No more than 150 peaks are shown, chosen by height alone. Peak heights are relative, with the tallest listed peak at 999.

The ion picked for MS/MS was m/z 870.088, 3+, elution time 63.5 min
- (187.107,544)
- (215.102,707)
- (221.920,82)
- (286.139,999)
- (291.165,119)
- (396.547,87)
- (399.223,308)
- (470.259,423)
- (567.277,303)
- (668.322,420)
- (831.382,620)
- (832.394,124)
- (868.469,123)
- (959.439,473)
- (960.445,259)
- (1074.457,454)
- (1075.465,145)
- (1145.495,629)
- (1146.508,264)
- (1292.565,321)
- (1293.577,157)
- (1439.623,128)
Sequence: DVALALDVAATEFFADGAYTFEGSK [99%]
Modifications: none
Chemical formula: C119H174N26O40
Calculated monoisotopic mass: 2607.2381 Da
Matched intensity: 96%
Cleavages seen: 14 of 24
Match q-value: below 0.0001
Source protein: Enolase (eno, A0A9R0UDF2)
Residues: 236-260
Neutral mass: 2607.242 Da
Stretches of unproven order: D1-V2, L6-A9, A10-E12, G17-A18, F21-E22, G23-K25
Peak assignments: 291.17 y3 | 567.28 y5 | 668.32 y6 | 831.38 y7 | 959.44 y9 | 1074.46 y10 | 1145.50 y11 | 1292.57 y12 | 1439.62 y13 | 215.10 b2 | 286.14 b3 | 399.22 b4 | 470.26 b5 | 868.47 b9 | 187.11 a2 | 960.45 y9 13C | 1075.47 y10 13C | 1146.51 y11 13C | 1293.58 y12 13C

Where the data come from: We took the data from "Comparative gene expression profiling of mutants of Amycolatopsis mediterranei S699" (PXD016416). Sample: Amycolatopsis mediterranei S699. Recorded for this sample: material: cells. Proteolysis was carried out with trypsin. For these measurements the instrument was Q Exactive.